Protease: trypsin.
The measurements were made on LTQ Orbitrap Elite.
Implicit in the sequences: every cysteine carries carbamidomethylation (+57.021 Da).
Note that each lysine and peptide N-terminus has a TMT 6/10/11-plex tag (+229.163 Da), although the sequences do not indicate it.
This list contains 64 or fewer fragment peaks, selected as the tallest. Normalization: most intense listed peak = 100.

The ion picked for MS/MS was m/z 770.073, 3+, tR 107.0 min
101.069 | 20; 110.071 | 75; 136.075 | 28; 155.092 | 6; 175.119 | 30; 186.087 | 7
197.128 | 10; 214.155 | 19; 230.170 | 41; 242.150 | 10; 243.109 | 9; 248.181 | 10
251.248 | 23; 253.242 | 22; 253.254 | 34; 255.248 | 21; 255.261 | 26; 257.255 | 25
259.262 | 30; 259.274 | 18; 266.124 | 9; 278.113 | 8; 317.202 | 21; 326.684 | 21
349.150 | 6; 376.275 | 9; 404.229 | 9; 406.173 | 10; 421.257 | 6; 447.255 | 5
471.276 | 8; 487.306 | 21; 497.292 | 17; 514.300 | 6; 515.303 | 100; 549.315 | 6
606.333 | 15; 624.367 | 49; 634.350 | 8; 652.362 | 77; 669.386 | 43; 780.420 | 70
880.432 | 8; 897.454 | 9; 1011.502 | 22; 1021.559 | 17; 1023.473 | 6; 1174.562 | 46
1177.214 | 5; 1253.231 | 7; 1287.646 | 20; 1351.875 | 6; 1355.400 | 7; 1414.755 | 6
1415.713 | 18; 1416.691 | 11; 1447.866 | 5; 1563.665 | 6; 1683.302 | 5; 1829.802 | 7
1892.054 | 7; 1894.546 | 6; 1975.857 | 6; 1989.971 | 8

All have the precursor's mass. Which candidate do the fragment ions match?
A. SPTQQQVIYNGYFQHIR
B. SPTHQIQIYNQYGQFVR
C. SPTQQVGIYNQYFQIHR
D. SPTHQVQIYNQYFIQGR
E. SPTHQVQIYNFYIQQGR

B
Matched fragment ions of the b and y series: 4 for A, 16 for B, 4 for C, 7 for D and 7 for E.

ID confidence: 0.99
Peak annotations: 175.119 is y1, 421.257 is y3, 549.315 is y4, 606.333 is y5, 897.454 is y7, 1011.502 is y8, 1174.562 is y9, 1287.646 is y10, 1415.713 is y11, 317.202 is b1, 515.303 is b3, 652.362 is b4, 326.684 is b4^2, 780.420 is b5, 447.255 is b6^2, 1021.559 is b7, 404.229 is y3-NH3, 880.432 is y7-NH3, 497.292 is b3-H2O, 634.350 is b4-H2O, 487.306 is a3, 624.367 is a4, 186.087 is internal-GQ, 214.155 is internal-QI-CO, 242.150 is internal-QI, 243.109 is internal-NQ, 266.124 is internal-HQ, 278.113 is internal-YN, 349.150 is internal-QYG, 406.173 is internal-YNQ, 101.069 is immonium Q, 110.071 is immonium H, 136.075 is immonium Y, 230.170 is intact tag